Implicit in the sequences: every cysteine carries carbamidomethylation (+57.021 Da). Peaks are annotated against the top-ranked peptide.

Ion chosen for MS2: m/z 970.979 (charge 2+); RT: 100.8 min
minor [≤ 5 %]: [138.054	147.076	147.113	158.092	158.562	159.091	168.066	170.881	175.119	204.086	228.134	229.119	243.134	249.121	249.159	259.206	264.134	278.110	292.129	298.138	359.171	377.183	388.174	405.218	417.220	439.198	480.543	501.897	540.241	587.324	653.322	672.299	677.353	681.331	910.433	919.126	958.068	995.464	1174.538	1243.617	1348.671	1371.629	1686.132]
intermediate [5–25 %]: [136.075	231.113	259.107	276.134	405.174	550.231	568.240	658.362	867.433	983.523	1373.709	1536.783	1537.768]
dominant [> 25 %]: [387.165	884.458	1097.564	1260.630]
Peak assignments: 136.08 is imm(Y), 158.09 is y1-NH3, 175.12 is y1, 228.13 is internal VQ, 249.12 is a2, 259.11 is b2-H2O, 264.13 is internal QY-CO, 276.13 is internal FQ, 292.13 is internal QY, 298.14 is internal PEA, 377.18 is a3, 387.17 is b3-H2O, 405.17 is b3, 417.22 is y3, 439.20 is internal FQY, 540.24 is a4, 550.23 is b4-H2O, 568.24 is b4, 587.32 is y5, 658.36 is y6, 867.43 is y8-NH3, 884.46 is y8, 983.52 is y9, 1097.56 is y10, 1260.63 is y11, 1373.71 is y12, 1536.78 is y13
Call: EFQYIYNVPEAAVQNR
Probability: 0.99
Not ruled out: none close
PTMs: none; Chemical formula: C88H129N23O27; Monoisotopic mass: 1939.9428 Da; Matched intensity: 82%; Bonds covered: 10 of 15; Protein match: Uncharacterized protein (MEDL_31903, A0A8S3SAZ6); Protein's organism: Mytilus edulis; Measured neutral mass: 1939.943 Da; Residues the ladder does not order: E1-Q3, P9-E10, A12-V13, Q14-N15

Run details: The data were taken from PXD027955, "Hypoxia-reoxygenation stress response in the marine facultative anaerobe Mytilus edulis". organism=Mytilus edulis. Recorded for this sample: material: digestive gland mitochondria; extract: phosphoprotein enrichment; treatment: hypoxia-reoxygenation (10 min anoxia, 15 min reoxygenation). The sample was digested using trypsin. The mass spectrometer was Q Exactive.